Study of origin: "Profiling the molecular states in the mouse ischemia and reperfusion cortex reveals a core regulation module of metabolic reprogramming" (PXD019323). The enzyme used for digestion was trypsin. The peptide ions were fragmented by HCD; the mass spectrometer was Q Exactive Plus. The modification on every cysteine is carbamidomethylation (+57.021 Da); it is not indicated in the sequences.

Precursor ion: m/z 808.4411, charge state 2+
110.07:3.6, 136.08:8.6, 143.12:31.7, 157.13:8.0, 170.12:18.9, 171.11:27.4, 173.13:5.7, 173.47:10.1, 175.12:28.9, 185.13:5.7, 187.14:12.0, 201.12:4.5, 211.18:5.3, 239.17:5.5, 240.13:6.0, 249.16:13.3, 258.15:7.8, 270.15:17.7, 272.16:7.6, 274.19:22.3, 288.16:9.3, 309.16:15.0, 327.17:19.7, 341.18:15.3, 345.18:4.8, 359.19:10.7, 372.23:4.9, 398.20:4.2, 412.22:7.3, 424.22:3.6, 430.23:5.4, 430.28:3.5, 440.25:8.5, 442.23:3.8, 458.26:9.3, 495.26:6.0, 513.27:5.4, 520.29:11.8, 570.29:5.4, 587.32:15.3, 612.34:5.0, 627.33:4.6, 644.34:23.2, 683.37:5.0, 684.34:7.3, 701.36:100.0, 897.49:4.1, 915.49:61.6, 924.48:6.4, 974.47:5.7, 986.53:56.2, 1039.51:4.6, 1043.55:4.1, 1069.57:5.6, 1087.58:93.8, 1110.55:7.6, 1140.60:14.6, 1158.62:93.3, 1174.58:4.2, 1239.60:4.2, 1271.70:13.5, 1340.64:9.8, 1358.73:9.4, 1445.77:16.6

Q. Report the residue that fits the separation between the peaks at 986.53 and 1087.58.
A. gap=101.05; residue=threonine (T); residue mass=101.05

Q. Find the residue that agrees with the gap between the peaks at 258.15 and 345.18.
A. The gap is 87.03, which matches serine (S), residue mass 87.03.

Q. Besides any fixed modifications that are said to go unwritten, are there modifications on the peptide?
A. Yes. To be listed: hydroxyisobutyrylation on K9.

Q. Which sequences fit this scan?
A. AVSSLATAK[hydroxyisobutyryl]GGPSEVR
Estimated probability: 0.90

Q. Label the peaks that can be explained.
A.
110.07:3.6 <unknown>, 136.08:8.6 <unknown>, 143.12:31.7 <a2>, 157.13:8.0 <internal LA-CO>, 170.12:18.9 <unknown>, 171.11:27.4 <b2>, 173.13:5.7 <internal SL-CO>, 173.47:10.1 <unknown>, 175.12:28.9 <y1>, 185.13:5.7 <internal LA>, 187.14:12.0 <unknown>, 201.12:4.5 <internal SL>, 211.18:5.3 <unknown>, 239.17:5.5 <unknown>, 240.13:6.0 <b3-H2O>, 249.16:13.3 <unknown>, 258.15:7.8 <b3>, 270.15:17.7 <internal SSL-H2O>, 272.16:7.6 <internal K[hydroxyisobutyryl]G>, 274.19:22.3 <y2>, 288.16:9.3 <internal SSL>, 309.16:15.0 <unknown>, 327.17:19.7 <b4-H2O>, 341.18:15.3 <unknown>, 345.18:4.8 <b4>, 359.19:10.7 <internal SSLA>, 372.23:4.9 <unknown>, 398.20:4.2 <unknown>, 412.22:7.3 <unknown>, 424.22:3.6 <unknown>, 430.23:5.4 <unknown>, 430.28:3.5 <unknown>, 440.25:8.5 <b5-H2O>, 442.23:3.8 <unknown>, 458.26:9.3 <b5>, 495.26:6.0 <unknown>, 513.27:5.4 <unknown>, 520.29:11.8 <unknown>, 570.29:5.4 <y5-NH3>, 587.32:15.3 <y5>, 612.34:5.0 <b7-H2O>, 627.33:4.6 <unknown>, 644.34:23.2 <y6>, 683.37:5.0 <unknown>, 684.34:7.3 <y7-NH3>, 701.36:100.0 <y7>, 897.49:4.1 <unknown>, 915.49:61.6 <y8>, 924.48:6.4 <unknown>, 974.47:5.7 <unknown>, 986.53:56.2 <y9>, 1039.51:4.6 <unknown>, 1043.55:4.1 <unknown>, 1069.57:5.6 <y10-H2O>, 1087.58:93.8 <y10>, 1110.55:7.6 <unknown>, 1140.60:14.6 <y11-H2O>, 1158.62:93.3 <y11>, 1174.58:4.2 <unknown>, 1239.60:4.2 <unknown>, 1271.70:13.5 <y12>, 1340.64:9.8 <unknown>, 1358.73:9.4 <y13>, 1445.77:16.6 <y14>

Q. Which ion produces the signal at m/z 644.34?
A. The peak at m/z 644.34 is assigned to y6, which represents the last 6 residues (GPSEVR), charge 1+.